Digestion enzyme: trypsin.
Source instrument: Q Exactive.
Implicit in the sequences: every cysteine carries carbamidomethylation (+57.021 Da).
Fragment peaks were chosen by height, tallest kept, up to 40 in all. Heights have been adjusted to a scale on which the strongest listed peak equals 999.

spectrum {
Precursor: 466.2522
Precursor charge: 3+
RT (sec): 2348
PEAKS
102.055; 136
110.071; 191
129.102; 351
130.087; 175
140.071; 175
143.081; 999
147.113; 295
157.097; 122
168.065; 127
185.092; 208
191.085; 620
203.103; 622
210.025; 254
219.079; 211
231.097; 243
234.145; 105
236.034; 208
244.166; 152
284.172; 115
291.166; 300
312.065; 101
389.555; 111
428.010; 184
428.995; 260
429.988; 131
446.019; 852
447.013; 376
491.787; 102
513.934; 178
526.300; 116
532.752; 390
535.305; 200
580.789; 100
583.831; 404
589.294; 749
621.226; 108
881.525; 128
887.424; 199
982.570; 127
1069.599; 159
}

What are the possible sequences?
TEPSTAEARPLPK [99%]

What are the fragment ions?
mz,ion
203.103,a2
583.831,y11++
129.102,y1-H2O
147.113,y1
231.097,b2
535.305,y10++
130.087,y1-NH3
1069.599,y10
244.166,y2
102.055,immonium E
881.525,y8
982.570,y9
526.300,y10-H2O++
389.555,y11+++
491.787,y9++